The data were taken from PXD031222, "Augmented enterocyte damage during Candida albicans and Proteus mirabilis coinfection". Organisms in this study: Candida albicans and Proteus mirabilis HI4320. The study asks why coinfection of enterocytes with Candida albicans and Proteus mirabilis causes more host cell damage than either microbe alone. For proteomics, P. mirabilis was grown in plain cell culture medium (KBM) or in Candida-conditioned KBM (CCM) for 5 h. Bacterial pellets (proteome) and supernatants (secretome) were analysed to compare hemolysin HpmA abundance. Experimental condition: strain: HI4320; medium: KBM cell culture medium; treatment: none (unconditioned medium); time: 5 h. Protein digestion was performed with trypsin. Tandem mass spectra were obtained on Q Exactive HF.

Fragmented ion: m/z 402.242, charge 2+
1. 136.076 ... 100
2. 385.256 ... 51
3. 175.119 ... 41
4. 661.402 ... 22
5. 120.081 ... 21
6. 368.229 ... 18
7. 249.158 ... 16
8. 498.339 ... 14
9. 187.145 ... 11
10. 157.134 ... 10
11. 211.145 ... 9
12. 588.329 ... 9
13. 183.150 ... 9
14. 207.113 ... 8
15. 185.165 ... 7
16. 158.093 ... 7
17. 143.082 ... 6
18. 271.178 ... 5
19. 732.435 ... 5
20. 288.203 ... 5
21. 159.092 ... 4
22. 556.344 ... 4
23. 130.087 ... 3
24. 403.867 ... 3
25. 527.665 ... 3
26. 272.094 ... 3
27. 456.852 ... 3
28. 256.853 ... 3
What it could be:
- AAYIPLR [near certain, 99%]
Mods: none
Matched intensity: 73%
Protein match: DNA polymerase I (polA, B4EZ66)
Location: 383-389
Protein's organism: Proteus mirabilis
Measured neutral mass: 802.469 Da
Ion assignments:
1. 136.076 ... 100 "imm Y"
2. 385.256 ... 51 "y3"
3. 175.119 ... 41 "y1"
4. 661.402 ... 22 "y5"
5. 120.081 ... 21 "n/a"
6. 368.229 ... 18 "y3-NH3"
7. 249.158 ... 16 "n/a"
8. 498.339 ... 14 "y4"
9. 187.145 ... 11 "n/a"
10. 157.134 ... 10 "n/a"
11. 211.145 ... 9 "internal IP"
12. 588.329 ... 9 "n/a"
13. 183.150 ... 9 "internal IP-CO"
14. 207.113 ... 8 "n/a"
15. 185.165 ... 7 "n/a"
16. 158.093 ... 7 "y1-NH3"
17. 143.082 ... 6 "b2"
18. 271.178 ... 5 "y2-NH3"
19. 732.435 ... 5 "y6"
20. 288.203 ... 5 "y2"
21. 159.092 ... 4 "n/a"
22. 556.344 ... 4 "n/a"
23. 130.087 ... 3 "n/a"
24. 403.867 ... 3 "n/a"
25. 527.665 ... 3 "n/a"
26. 272.094 ... 3 "n/a"
27. 456.852 ... 3 "n/a"
28. 256.853 ... 3 "n/a"